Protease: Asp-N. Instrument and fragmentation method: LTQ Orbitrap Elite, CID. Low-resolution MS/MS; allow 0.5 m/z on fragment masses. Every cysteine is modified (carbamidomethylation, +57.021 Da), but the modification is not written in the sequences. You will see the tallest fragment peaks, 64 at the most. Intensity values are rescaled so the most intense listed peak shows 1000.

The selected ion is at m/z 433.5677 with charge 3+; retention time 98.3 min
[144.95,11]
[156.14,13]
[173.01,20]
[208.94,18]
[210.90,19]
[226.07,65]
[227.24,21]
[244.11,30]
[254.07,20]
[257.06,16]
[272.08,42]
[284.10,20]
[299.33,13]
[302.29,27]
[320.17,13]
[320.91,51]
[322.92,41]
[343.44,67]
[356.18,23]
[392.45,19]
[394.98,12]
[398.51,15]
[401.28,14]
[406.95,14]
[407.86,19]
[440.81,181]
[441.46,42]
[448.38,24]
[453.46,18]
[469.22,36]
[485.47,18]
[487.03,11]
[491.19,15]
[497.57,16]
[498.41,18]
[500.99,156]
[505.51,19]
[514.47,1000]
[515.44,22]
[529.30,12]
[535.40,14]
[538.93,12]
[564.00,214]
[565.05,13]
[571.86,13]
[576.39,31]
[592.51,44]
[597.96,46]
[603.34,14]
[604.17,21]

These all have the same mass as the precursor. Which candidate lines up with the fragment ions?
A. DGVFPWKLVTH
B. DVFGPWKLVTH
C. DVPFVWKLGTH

Answer: A

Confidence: very strong
What each peak is: b2 at 173.01 | a3 at 244.11 | b3 at 272.08 | y3 at 356.18 | y7(2+) at 440.81 | y4 at 469.22 | y8(2+) at 514.47 | y9(2+) at 564.00 | y10(2+) at 592.51